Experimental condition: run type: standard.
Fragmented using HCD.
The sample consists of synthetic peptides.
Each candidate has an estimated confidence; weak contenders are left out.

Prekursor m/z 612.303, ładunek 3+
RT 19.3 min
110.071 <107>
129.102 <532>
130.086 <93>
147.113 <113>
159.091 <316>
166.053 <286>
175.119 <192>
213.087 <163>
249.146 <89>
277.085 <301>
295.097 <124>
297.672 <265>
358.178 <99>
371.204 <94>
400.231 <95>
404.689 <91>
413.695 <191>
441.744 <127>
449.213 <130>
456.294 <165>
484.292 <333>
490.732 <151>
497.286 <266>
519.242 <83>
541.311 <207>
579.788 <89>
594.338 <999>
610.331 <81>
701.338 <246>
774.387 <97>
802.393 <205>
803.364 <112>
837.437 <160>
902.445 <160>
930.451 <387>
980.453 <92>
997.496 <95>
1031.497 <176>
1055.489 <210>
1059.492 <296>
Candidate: RTHSDTQATGWPPPQR
P(correct): 0.99
Other candidates: n/a
Modified residues: none; Molecular formula: C78H119N27O25; Calculated mass: 1833.8870 Da; Bond coverage: 8 of 15; Precursor neutral mass: 1833.887 Da; Order not shown by the fragments: R1-Q7, P14-Q15
Explained peaks:
y5 594.338
imm. W 159.091
y4 497.286
y5++ 297.672
b10 1055.489
y1 175.119
b7++ 413.695
y7 837.437
b9-H2O++ 490.732
b8++ 449.213
imm. H 110.071
y3 400.231
b9-H2O 980.453
b7-H2O++ 404.689
y4++ 249.146
b10-H2O++ 519.242